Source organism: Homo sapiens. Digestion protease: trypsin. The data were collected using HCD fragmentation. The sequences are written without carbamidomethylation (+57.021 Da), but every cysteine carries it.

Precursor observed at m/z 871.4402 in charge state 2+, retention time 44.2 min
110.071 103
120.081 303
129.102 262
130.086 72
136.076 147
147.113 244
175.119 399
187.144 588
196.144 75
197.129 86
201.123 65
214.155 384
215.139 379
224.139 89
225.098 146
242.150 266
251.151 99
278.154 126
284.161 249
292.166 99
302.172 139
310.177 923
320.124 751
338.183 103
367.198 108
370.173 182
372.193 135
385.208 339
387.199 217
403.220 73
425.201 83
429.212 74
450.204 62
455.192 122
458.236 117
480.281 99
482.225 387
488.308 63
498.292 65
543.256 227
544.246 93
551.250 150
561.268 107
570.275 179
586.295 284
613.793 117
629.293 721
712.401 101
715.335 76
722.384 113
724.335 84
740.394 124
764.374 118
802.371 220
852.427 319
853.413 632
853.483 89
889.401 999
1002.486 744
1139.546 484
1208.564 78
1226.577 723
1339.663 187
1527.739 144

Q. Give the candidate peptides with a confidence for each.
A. TLSTLSHLSSEGAAPDR (99%)

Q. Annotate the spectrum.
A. 175.119 is y1; 387.199 is y3; 458.236 is y4; 586.295 is y6; 715.335 is y7; 802.371 is y8; 889.401 is y9; 1002.486 is y10; 1139.546 is y11; 570.275 is y11++; 1226.577 is y12; 613.793 is y12++; 1339.663 is y13; 1527.739 is y15; 764.374 is y15++; 215.139 is b2; 302.172 is b3; 403.220 is b4; 740.394 is b7; 853.483 is b8; 370.173 is y3-NH3; 561.268 is y11-H2O++; 1208.564 is y12-H2O; 197.129 is b2-H2O; 284.161 is b3-H2O; 385.208 is b4-H2O; 498.292 is b5-H2O; 722.384 is b7-H2O; 187.144 is a2; 712.401 is a7; 201.123 is internal-LS; 225.098 is internal-SH; 251.151 is internal-HL; 338.183 is internal-LSH; 110.071 is imm H

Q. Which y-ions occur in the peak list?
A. y1, y3, y4, y6, y7, y8, y9, y10, y11, y12, y13 and y15.

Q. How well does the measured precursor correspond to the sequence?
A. Theoretical m/z = 871.4394, thus error = +0.9 ppm.

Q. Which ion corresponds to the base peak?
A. The identity of the m/z 889.401 peak is y9: the last 9 residues (SSEGAAPDR), charge 1+.

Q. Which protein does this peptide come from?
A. Ubiquitin carboxyl-terminal hydrolase 31 (USP31, Q70CQ4), residues 71 to 87.